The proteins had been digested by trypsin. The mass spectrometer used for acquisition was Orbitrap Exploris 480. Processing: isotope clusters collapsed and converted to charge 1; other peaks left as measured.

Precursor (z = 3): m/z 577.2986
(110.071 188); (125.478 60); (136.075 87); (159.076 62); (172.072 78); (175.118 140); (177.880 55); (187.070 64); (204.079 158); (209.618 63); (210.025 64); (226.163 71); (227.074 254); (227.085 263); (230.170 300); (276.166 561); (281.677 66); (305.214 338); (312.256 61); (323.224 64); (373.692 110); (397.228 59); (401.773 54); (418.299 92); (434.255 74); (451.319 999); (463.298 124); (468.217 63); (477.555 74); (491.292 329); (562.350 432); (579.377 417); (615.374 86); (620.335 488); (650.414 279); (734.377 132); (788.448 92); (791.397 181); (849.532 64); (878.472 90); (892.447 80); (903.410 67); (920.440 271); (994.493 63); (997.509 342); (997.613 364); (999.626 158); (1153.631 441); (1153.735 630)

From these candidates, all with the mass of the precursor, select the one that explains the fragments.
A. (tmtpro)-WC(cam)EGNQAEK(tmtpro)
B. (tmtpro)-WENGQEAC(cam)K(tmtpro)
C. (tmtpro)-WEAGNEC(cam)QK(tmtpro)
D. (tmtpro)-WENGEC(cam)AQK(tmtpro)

Candidate D.

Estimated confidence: firm, 99%
Ions assigned: 226.163 (y1^2), 281.677 (y2-NH3^2), 305.214 (whole tag), 451.319 (y1), 463.298 (a1), 491.292 (b1), 562.350 (y2-NH3), 579.377 (y2), 620.335 (b2), 650.414 (y3), 734.377 (b3), 791.397 (b4), 892.447 (a5), 903.410 (b5-NH3), 920.440 (b5)